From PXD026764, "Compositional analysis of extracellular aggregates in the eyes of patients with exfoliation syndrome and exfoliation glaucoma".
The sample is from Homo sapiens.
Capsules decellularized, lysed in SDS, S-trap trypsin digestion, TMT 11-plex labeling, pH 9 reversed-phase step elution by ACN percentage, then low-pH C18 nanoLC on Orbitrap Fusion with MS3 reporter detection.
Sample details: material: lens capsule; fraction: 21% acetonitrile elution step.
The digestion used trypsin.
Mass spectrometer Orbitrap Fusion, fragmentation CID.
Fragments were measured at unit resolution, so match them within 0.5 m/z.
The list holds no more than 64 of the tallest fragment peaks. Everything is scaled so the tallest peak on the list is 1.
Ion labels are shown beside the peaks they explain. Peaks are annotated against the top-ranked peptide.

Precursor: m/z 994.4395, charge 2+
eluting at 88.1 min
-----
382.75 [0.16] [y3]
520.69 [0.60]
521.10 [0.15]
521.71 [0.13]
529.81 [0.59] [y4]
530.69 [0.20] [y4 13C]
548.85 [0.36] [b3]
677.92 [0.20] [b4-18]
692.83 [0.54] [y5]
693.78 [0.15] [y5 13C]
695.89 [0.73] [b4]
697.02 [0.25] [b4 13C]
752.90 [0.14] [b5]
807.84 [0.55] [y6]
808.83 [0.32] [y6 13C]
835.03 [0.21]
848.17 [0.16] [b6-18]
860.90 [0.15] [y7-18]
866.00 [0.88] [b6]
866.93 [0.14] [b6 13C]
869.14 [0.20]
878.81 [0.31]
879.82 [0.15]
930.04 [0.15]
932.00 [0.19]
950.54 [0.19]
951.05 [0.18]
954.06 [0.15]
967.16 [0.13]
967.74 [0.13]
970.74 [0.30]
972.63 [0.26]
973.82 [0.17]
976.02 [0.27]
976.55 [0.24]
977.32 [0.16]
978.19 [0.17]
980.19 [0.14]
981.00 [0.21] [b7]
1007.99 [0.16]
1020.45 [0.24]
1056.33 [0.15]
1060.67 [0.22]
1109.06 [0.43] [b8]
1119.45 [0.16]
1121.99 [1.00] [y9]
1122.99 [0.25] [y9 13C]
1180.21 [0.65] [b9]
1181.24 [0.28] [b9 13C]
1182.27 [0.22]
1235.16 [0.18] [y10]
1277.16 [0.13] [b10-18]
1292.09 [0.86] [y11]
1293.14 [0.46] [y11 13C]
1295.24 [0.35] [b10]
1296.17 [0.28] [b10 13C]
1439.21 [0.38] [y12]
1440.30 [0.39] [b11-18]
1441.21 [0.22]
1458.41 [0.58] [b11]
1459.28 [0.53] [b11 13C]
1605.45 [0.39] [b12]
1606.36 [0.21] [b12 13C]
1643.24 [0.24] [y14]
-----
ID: [+229.1629]-DGFFGLDQADYFGC[+47.9847]R, probability 85%
Calculated mass: 1986.8621 Da
Precursor error: +1.2 ppm
Matched intensity: 69%
Backbone bonds with an ion: 11 of 14
Order not shown by the fragments: G2-F3, G13-R15